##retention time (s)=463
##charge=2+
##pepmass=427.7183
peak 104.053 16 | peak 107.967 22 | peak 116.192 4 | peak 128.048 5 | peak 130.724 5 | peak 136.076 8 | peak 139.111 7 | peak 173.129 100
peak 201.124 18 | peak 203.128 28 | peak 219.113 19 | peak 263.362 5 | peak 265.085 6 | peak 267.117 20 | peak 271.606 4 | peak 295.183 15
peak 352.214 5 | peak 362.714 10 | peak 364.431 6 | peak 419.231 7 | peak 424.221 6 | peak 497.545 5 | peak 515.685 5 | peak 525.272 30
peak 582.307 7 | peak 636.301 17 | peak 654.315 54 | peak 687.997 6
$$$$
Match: SLETENR[Label:13C(6)]
Confidence: 98%
Mods: a heavy SILAC label on R7
Molecular formula: C27[13C]6H57N11O15
Precursor mass error: -1.9 ppm
Protein match: Keratin, type I cytoskeletal 18 (KRT18, P05783)
Residues: 100-106
Species: Homo sapiens
Precursor neutral mass: 853.422 Da
Order taken from the database: S1-L2, N6-R7
Annotation: a2 (173.129), b2 (201.124), y2 (295.183), y3 (424.221), y4 (525.272), y5-H2O (636.301), y5 (654.315)

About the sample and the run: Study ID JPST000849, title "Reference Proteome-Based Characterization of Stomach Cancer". Sample source (organism): Homo sapiens. The sample: strain: SNU-1; material: cells; health: stomach cancer; fraction: fraction 7. Protease used: trypsin. Instrument: Q Exactive, HCD.